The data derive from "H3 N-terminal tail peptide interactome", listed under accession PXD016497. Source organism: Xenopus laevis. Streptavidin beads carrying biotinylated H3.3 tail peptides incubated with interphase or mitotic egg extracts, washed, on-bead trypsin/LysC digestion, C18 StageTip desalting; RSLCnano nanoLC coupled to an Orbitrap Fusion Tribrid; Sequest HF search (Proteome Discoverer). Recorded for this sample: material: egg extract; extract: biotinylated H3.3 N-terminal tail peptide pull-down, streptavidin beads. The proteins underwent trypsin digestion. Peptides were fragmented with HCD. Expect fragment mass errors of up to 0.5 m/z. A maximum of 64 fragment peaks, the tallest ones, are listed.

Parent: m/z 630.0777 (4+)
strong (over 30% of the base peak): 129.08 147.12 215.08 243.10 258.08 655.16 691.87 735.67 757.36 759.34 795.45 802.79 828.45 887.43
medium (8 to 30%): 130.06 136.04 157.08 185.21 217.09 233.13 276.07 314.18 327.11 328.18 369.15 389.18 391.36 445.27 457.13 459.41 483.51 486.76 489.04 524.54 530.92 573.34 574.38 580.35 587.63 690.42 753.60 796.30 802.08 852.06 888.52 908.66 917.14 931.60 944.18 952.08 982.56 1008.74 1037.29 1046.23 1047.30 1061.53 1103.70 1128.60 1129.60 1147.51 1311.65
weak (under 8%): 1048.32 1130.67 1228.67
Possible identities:
1. IEALQTHDNHMVYHAALALIEK [0.99]
PTMs: none
Calculated mass: 2516.2846 Da
Precursor mass error: -1.1 ppm
Explained intensity: 50%
Bond coverage: 16 of 21
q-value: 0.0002
Observed mass: 2516.282 Da
Marked peaks: y1-18 = 129.08; Y immonium = 136.04; y1 = 147.12; a2 = 215.08; b2 = 243.10; y2-18 = 258.08; y2 = 276.07; b3 = 314.18; y3 = 389.18; y9(2+) = 483.51; y5 = 573.34; b10(2+) = 580.35; y17(3+) = 655.16; y19(3+) = 735.67; y7 = 757.36; y20(3+) = 759.34; y21(3+) = 802.08; y8 = 828.45; y16(2+) = 931.60; b18(2+) = 1008.74; y18(2+) = 1046.23; y10 = 1128.60